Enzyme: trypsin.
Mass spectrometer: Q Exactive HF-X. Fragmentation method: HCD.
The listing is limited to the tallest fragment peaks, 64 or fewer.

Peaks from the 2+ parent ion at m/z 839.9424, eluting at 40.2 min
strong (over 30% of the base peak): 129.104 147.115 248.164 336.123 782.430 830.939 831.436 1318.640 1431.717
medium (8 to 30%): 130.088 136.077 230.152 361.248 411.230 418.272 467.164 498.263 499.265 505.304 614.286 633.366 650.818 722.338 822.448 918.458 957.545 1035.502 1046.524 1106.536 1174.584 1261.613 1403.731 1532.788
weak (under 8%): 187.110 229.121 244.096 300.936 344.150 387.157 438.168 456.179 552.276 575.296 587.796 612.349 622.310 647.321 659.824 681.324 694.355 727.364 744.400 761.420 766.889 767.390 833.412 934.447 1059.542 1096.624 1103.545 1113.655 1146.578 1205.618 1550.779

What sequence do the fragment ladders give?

In neutral form, the 2+ precursor at m/z 839.9424 has a mass of 1677.870 Da.

Start at 19.018 (water plus a proton) and follow the y series from the C-terminus:
y1 147.115: +128.097 = K
y2 248.164: +101.049 = T
y3 361.248: +113.084 = L/I
y4 418.272: +57.024 = G
y5 505.304: +87.032 = S
y 633.366: +128.062 = perhaps Q, or A + G (order unknown)
y 761.420: +128.054 = Q
y 957.545: +196.125 = perhaps P + V (order unknown)
y 1113.655: +156.110 = R
From: last y ion; to: whole peptide (MH+); difference: 565.22 = residues not identified by this step

b series from the N-terminal end, starting value H+ (1.007):
b 336.123: +335.116 = residues not identified by this step
b 467.164: +131.041 = M
b 722.338: +255.174 = perhaps R + V (order unknown)
b 918.458: +196.120 = perhaps P + V (order unknown)
b 1046.524: +128.066 = Q
b 1103.545: +57.021 = G
b 1174.584: +71.039 = A
b 1261.613: +87.029 = S
b 1318.640: +57.027 = G
b 1431.717: +113.077 = L/I
Subtracting water and the last b ion from MH+: 229.15 = perhaps K + T (order unknown)

From b 467.164, y 1113.655 and the neutral mass: 99.07 = V

Together the steps give [335.116]MVR[196.120]QGASGLTK, with each open stretch written as its mass. L = Leu or Ile.

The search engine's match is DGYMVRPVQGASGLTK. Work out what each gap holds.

Gap 335.116 -> DGY (335.112)
Gap 196.120 -> PV (196.121)
Calculated mass 1677.851 Da; observed 1677.870 Da.

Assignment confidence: high
Marked peaks: 129.10: y1-H2O | 130.09: y1-NH3 | 136.08: Y immonium | 147.12: y1 | 230.15: y2-H2O | 248.16: y2 | 336.12: b3 | 361.25: y3 | 418.27: y4 | 467.16: b4 | 505.30: y5 | 552.28: b10++ | 587.80: b11++ | 622.31: b12-H2O++ | 633.37: y7 | 650.82: b13-H2O++ | 659.82: b13++ | 722.34: b6 | 744.40: y8-NH3 | 761.42: y8 | 766.89: b15++ | 767.39: b15++ iso1 | 782.43: y15++ | 830.94: precursor-H2O++ | 831.44: precursor-NH3++ | 918.46: b8 | 957.55: y10 | 1046.52: b9 | 1096.62: y11-NH3 | 1103.55: b10 | 1113.66: y11 | 1174.58: b11 | 1261.61: b12 | 1318.64: b13 | 1403.73: a14 | 1431.72: b14 | 1532.79: b15
Probable second peptide in the scan: ENETVATTWANESAR/2 at m/z 839.90, with 244.10: b2 | 647.32: y6 | 934.45: y8 | 1035.50: y9 | 1106.54: y10